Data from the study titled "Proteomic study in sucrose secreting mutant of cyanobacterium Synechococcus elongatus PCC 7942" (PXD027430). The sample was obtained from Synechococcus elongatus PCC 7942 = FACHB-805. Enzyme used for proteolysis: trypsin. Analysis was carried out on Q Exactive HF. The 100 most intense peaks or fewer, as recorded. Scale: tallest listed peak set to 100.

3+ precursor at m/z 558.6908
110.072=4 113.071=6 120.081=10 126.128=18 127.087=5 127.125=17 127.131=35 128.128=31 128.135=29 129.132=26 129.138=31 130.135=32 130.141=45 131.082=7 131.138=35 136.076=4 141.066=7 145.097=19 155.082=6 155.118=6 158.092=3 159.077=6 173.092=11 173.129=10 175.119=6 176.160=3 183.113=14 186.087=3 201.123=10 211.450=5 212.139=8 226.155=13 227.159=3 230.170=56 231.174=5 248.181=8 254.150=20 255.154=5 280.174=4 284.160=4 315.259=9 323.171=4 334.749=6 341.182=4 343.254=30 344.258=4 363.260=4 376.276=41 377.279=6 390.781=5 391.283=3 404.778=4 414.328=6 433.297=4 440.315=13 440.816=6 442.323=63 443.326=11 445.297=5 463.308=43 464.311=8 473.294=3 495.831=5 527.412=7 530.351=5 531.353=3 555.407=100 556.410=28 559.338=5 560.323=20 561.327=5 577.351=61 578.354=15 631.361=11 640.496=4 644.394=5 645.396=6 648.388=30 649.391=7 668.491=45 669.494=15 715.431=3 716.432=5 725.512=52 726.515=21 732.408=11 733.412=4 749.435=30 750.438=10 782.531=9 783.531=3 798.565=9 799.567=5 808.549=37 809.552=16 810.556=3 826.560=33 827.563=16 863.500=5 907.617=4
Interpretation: [TMT6plex]-LVILGTVTANSK[TMT6plex] (prob. 99%)
Modifications: a TMT 6/10/11-plex tag on the N-terminus and a TMT 6/10/11-plex tag on K12
Elemental formula: C70[13C]8H138N16[15N]2O21
Calculated monoisotopic mass: 1673.0493 Da
Precursor mass error: +0.8 ppm
Share of listed intensity explained: 84%
Order not shown by the fragments: none
Ions assigned:
b3 555.41
b2 442.32
y3 577.35
whole tag 230.17
b5 725.51
b4 668.49
reporter ion 130.14
y2 463.31
y1 376.28
b6-H2O 808.55
reporter ion 127.13
reporter ion 131.14
b6 826.56
reporter ion 130.14
reporter ion 128.13
reporter ion 129.14
y4 648.39
y5 749.44
b1 343.25
reporter ion 128.14
b3 13C 556.41
reporter ion 129.13
b5 13C 726.52
int(TA-CO) 145.10
reporter ion 126.13
reporter ion 127.13
b6-H2O 13C 809.55
b6 13C 827.56
b4 13C 669.49
y3 13C 578.35
int(TV-H2O) 183.11
b2 13C 443.33
int(TA) 173.09
y5-NH3 732.41
y4-NH3 631.36
y5 13C 750.44
int(TV) 201.12
int(TV-CO) 173.13
a6 798.57
a1 315.26
y2 13C 464.31
y4 13C 649.39
a3 527.41
int(GT-CO) 131.08
int(GT-H2O) 141.07
a2 414.33
int(GT) 159.08
y1 13C 377.28
int(TA-H2O) 155.08
y3-H2O 559.34
whole tag 13C 231.17
y2-H2O 445.30
a6 13C 799.57
b1 13C 344.26
y3-H2O^2 280.17
a4 640.50
b7-H2O 907.62
y5-NH3 13C 733.41
int(AN) 186.09
b6-H2O 13C2 810.56
int(AN-CO) 158.09